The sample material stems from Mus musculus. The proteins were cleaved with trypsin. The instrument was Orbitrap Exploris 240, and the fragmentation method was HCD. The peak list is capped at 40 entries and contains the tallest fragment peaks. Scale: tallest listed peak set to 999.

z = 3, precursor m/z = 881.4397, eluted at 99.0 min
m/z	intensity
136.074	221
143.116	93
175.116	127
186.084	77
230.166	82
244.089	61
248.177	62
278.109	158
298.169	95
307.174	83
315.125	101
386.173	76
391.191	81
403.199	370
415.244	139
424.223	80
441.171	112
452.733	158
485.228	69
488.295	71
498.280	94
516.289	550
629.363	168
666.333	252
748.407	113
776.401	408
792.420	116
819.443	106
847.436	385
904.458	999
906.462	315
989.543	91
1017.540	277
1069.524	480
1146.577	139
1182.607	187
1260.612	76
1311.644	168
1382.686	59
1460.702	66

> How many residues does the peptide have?
Length: 22 residues.

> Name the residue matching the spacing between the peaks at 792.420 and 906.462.
The gap is 114.042, which matches asparagine (N), residue mass 114.043.

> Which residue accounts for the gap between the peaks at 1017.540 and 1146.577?
The observed gap, 129.037, agrees with the residue mass of glutamate (E), 129.043.

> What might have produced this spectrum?
#1 [+229.1629]-GQTPYAGIENAEIYNYLIGGNR 0.99

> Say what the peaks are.
immonium Y (136.07), y(1) (175.12), int. NA (186.08), intact tag (230.17), int. EN (244.09), int. YN (278.11), int. ENA (315.13), y(4)-NH3 (386.17), int. IYN (391.19), y(4) (403.20), b(2) (415.24), int. YNY (441.17), a(3) (488.30), b(3)-H2O (498.28), b(3) (516.29), y(6) (629.36), a(5) (748.41), b(5) (776.40), y(7) (792.42), a(6) (819.44), b(6) (847.44), b(7) (904.46), y(8) (906.46), a(8) (989.54), b(8) (1017.54), y(9) (1069.52), b(9) (1146.58), y(10) (1182.61), b(10) (1260.61), y(11) (1311.64), y(12) (1382.69), b(12) (1460.70)

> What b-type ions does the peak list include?
b2, b3, b5, b6, b7, b8, b9, b10 and b12.

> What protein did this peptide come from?
Tyrosine-protein kinase receptor TYRO3 (Tyro3, P55144), residues 719 to 740.